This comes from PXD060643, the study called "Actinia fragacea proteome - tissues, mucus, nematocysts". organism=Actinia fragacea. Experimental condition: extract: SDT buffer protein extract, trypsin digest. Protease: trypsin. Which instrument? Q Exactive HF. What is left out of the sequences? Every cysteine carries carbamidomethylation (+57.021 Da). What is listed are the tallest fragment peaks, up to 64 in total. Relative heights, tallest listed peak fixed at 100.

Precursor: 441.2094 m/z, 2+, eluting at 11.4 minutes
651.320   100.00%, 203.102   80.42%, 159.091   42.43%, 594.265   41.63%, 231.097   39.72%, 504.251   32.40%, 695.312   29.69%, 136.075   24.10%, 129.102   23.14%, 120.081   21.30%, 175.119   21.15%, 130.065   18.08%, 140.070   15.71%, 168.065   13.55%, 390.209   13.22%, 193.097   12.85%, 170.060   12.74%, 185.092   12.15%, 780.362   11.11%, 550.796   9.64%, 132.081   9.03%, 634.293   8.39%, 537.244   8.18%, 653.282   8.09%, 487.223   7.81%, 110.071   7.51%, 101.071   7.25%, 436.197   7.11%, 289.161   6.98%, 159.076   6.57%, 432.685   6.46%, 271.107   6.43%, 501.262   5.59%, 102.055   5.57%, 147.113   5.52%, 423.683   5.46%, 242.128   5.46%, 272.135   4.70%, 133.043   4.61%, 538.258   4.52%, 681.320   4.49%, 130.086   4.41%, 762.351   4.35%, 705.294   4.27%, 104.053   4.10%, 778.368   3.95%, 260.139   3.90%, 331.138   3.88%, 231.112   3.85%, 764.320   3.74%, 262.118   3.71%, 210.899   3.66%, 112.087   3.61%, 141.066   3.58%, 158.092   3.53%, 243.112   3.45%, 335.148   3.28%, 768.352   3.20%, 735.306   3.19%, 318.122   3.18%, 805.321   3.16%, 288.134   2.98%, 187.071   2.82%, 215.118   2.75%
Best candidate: TEFNTNR - 99%
PTMs: none | Theoretical neutral mass: 880.4039 Da | Matched intensity: 46% | Bond coverage: 6 of 6
Fragment annotation:
175.119 y1 +R
289.161 y2 +N
390.209 y3 +T
504.251 y4 +N
651.320 y5 +F
780.362 y6 +E
231.097 b2 +TE
158.092 y1-NH3
272.135 y2-NH3
487.223 y4-NH3
634.293 y5-NH3
762.351 y6-H2O
203.102 a2
262.118 int(FN)
102.055 Imm-E
112.087 Imm-R-NH3
120.081 Imm-F